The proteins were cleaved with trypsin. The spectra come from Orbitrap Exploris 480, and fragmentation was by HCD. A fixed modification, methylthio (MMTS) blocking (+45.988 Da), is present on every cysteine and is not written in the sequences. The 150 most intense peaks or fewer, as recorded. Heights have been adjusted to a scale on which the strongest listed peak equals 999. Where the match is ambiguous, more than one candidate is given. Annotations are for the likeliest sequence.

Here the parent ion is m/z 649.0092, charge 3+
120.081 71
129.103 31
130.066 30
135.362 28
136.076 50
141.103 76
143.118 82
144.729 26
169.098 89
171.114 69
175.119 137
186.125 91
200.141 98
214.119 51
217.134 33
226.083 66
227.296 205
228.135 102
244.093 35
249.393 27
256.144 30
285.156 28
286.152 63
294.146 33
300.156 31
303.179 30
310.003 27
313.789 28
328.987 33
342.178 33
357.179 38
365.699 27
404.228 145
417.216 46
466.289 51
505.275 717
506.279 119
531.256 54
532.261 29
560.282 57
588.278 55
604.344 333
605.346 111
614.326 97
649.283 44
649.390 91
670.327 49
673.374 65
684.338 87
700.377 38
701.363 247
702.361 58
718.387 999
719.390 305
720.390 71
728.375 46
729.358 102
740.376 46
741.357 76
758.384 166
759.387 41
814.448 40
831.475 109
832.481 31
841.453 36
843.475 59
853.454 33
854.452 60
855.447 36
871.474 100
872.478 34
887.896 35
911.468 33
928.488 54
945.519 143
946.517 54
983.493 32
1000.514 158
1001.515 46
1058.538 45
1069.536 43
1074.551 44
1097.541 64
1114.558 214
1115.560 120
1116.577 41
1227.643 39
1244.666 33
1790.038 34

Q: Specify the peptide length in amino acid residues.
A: The peptide is 18 residues long.

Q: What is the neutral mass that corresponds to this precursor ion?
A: From (m/z − 1.00728) × 3 we get 1944.006 Da.

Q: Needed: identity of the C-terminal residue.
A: Arginine (R)

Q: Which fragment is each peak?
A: 120.08 is imm. F; 141.10 is a2; 143.12 is int GL-CO; 169.10 is b2; 171.11 is int GL; 175.12 is y1; 186.13 is int NV-CO; 200.14 is int NI-CO; 214.12 is int NV; 226.08 is int EN-H2O; 228.14 is int NI; 244.09 is int EN; 285.16 is int NGL; 286.15 is y2-NH3; 300.16 is int GLE; 303.18 is y2; 342.18 is int NIN; 357.18 is int LEN; 404.23 is y3; 417.22 is b4; 505.28 is y4; 506.28 is y4 iso1; 531.26 is b5; 532.26 is b5 iso1; 560.28 is a6; 588.28 is b6; 604.34 is y5; 605.35 is y5 iso1; 614.33 is y11-NH3(2+); 673.37 is a7; 684.34 is b7-NH3; 700.38 is y6-H2O; 701.36 is b7; 702.36 is b7 iso1; 718.39 is y6; 719.39 is y6 iso1; 720.39 is y6 iso2; 740.38 is b8-H2O; 741.36 is b8-NH3; 758.38 is b8; 759.39 is b8 iso1; 814.45 is y7-NH3; 831.48 is y7; 832.48 is y7 iso1; 843.48 is a9; 853.45 is b9-H2O; 854.45 is b9-NH3; 855.45 is b9-NH3 iso1; 871.47 is b9; 872.48 is b9 iso1; 928.49 is y8-NH3; 945.52 is y8; 946.52 is y8 iso1; 983.49 is b10-NH3; 1000.51 is b10; 1001.52 is b10 iso1; 1074.55 is y9; 1097.54 is b11-NH3; 1114.56 is b11; 1115.56 is b11 iso1; 1227.64 is b12; 1244.67 is y11

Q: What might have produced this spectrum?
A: APFTNGLGLENINVTTQR
Match confidence: near certain

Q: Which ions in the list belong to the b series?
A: b2, b4, b5, b6, b7, b8, b9, b10, b11 and b12.

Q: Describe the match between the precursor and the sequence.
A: Theory gives m/z 649.0094; the error is then -0.4 ppm.

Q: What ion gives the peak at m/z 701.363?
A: Identity of m/z 701.363: b7 - the first 7 residues (APFTNGL), charge 1+.

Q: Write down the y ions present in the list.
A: y1, y2, y3, y4, y5, y6, y7, y8, y9 and y11.